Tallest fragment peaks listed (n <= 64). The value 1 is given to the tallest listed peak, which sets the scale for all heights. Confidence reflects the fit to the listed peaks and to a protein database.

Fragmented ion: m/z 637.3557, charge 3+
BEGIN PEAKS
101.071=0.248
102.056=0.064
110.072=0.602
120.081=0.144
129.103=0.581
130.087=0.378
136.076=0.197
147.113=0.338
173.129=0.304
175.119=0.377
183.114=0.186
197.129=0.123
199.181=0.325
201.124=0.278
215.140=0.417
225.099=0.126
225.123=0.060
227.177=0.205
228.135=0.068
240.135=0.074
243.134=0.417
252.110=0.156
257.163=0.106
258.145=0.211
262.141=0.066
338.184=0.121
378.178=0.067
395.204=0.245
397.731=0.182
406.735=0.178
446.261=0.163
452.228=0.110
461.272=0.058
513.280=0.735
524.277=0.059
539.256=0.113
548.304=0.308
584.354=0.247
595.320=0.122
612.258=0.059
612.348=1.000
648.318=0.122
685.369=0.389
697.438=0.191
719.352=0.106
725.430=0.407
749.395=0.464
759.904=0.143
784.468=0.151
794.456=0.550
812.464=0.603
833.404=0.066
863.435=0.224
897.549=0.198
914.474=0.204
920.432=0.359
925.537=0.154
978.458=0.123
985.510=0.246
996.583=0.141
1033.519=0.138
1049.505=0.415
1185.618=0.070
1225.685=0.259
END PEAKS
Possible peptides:
#1 RLGGEVISIATQHSSVQK (prob. 99%)
Monoisotopic mass: 1909.0381 Da
Share of listed intensity explained: 65%
Bond coverage: 10 of 17
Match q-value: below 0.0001
Observed mass: 1909.045 Da
Order not shown by the fragments: R1-E5, T11-Q12, S15-Q17
Peaks accounted for:
BEGIN PEAKS
101.071=0.248 <imm. Q>
102.056=0.064 <imm. E>
110.072=0.602 <imm. H>
120.081=0.144 <?>
129.103=0.581 <y1-H2O>
130.087=0.378 <y1-NH3>
136.076=0.197 <?>
147.113=0.338 <y1>
173.129=0.304 <int. IS-CO>
175.119=0.377 <?>
183.114=0.186 <int. IS-H2O>
197.129=0.123 <?>
199.181=0.325 <?>
201.124=0.278 <int. IS>
215.140=0.417 <?>
225.099=0.126 <int. HS>
225.123=0.060 <?>
227.177=0.205 <?>
228.135=0.068 <int. VQ>
240.135=0.074 <?>
243.134=0.417 <?>
252.110=0.156 <?>
257.163=0.106 <y2-H2O>
258.145=0.211 <y2-NH3>
262.141=0.066 <?>
338.184=0.121 <?>
378.178=0.067 <?>
395.204=0.245 <?>
397.731=0.182 <b8-H2O^2>
406.735=0.178 <b8^2>
446.261=0.163 <?>
452.228=0.110 <?>
461.272=0.058 <y4>
513.280=0.735 <b5>
524.277=0.059 <?>
539.256=0.113 <?>
548.304=0.308 <y5>
584.354=0.247 <a6>
595.320=0.122 <b6-NH3>
612.258=0.059 <?>
612.348=1.000 <b6>
648.318=0.122 <?>
685.369=0.389 <y6>
697.438=0.191 <a7>
719.352=0.106 <?>
725.430=0.407 <b7>
749.395=0.464 <?>
759.904=0.143 <b15-H2O^2>
784.468=0.151 <a8>
794.456=0.550 <b8-H2O>
812.464=0.603 <b8>
833.404=0.066 <?>
863.435=0.224 <?>
897.549=0.198 <a9>
914.474=0.204 <y8>
920.432=0.359 <?>
925.537=0.154 <b9>
978.458=0.123 <?>
985.510=0.246 <y9>
996.583=0.141 <b10>
1033.519=0.138 <?>
1049.505=0.415 <?>
1185.618=0.070 <y11>
1225.685=0.259 <b12>
END PEAKS

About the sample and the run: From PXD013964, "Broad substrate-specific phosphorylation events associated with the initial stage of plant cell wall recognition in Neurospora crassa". Sample source (organism): Neurospora crassa. Sample conditions: strain: FGSC 2489; genotype: wild type; medium: Vogel's salts, pre-grown on 2% sucrose; treatment: D-xylose; dose: 2 mM; time: 2 minute. The proteins were cleaved with trypsin. The measurements were made on Q Exactive.